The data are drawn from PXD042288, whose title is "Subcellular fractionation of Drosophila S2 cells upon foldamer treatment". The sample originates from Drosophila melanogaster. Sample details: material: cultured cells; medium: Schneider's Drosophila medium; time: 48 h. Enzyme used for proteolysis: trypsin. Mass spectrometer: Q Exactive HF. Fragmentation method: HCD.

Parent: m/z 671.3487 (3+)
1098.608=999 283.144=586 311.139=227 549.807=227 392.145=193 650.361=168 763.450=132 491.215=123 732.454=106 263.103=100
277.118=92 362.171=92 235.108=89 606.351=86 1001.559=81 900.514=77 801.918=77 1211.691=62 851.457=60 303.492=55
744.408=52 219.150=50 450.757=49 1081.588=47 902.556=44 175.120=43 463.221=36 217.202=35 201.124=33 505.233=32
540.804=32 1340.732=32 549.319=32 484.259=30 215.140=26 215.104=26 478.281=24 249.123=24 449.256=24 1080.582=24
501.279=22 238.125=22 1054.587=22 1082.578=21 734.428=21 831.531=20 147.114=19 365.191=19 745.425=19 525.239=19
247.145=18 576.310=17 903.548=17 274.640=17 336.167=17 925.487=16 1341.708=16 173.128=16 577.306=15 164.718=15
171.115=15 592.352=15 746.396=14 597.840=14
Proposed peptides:
* YFVDFEIPTHLTALW(kyn)R, strong, 90%
Calculated mass: 2011.0203 Da
Mass error: +1.9 ppm
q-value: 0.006
Source protein: Chloride intracellular channel Clic (Clic, Q9VY78)
Residues: 191-206
Order taken from the database: Y1-F2
Peak identities:
1098.608=999[y9+] 283.144=586[a2+] 311.139=227[b2+] 549.807=227[y9++] 392.145=193[int DFE] 650.361=168[y5+] 763.450=132[y6+] 491.215=123[int VDFE] 732.454=106[unknown] 263.103=100[int DF]
277.118=92[int FE] 362.171=92[int FVD] 235.108=89[int DF-CO] 606.351=86[y10++] 1001.559=81[y8+] 900.514=77[y7+] 801.918=77[y13++] 1211.691=62[y10+] 851.457=60[y14++] 303.492=55[unknown]
744.408=52[y12++] 219.150=50[int FV-CO] 450.757=49[y7++] 1081.588=47[y9-NH3+] 902.556=44[unknown] 175.120=43[y1+] 463.221=36[unknown] 217.202=35[unknown] 201.124=33[unknown] 505.233=32[int DFEI]
540.804=32[y9-H2O++] 1340.732=32[y11+] 549.319=32[y4+] 484.259=30[unknown] 215.140=26[int LT] 215.104=26[int VD] 478.281=24[y3+] 249.123=24[int FE-CO] 449.256=24[int IPTH] 1080.582=24[y9-H2O+]
501.279=22[y8++] 238.125=22[unknown] 1054.587=22[unknown] 1082.578=21[unknown] 734.428=21[unknown] 831.531=20[unknown] 147.114=19[unknown] 365.191=19[y2+] 745.425=19[y6-H2O+] 525.239=19[b4+]
247.145=18[int FV] 576.310=17[unknown] 903.548=17[unknown] 274.640=17[unknown] 336.167=17[int PTH] 925.487=16[unknown] 1341.708=16[unknown] 173.128=16[unknown] 577.306=15[unknown] 164.718=15[unknown]
171.115=15[unknown] 592.352=15[unknown] 746.396=14[unknown] 597.840=14[y10-NH3++]